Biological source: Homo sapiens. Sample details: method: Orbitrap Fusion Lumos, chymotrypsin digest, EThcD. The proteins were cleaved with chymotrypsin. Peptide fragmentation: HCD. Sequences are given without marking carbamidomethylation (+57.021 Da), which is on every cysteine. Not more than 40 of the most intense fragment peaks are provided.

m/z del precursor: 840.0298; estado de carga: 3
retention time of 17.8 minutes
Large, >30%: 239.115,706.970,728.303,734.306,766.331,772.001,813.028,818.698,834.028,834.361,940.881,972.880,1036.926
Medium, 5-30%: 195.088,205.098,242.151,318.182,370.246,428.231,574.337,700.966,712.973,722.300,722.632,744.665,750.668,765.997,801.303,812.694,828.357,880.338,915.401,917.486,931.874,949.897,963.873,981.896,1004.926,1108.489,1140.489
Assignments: 195.088 [internal HG] | 205.098 [y1] | 239.115 [b2] | 242.151 [internal QI] | 318.182 [y2] | 370.246 [internal KQI] | 428.231 [y3-H2O] | 574.337 [y4] | 801.303 [b15++] | 818.698 [prec-CH4SO+++] | 834.028 [prec-H2O+++] | 834.361 [prec-NH3+++] | 880.338 [b17++] | 915.401 [b9] | 917.486 [y8] | 963.873 [b19-H2O++] | 972.880 [b19++] | 1036.926 [b20++] | 1108.489 [y21-CH4SO++] | 1140.489 [y21++]
Best match: HTSTAM[Oxidation]AAQHGM[Oxidation]DDDGTGQKQIW, probability 0.90
Monoisotopic mass: 2517.0649 Da; Share of listed intensity explained: 53%; Bonds covered: 8 of 22; Protein match: Gelsolin (GSN, P06396); Residues: 428-450; Observed mass: 2517.068 Da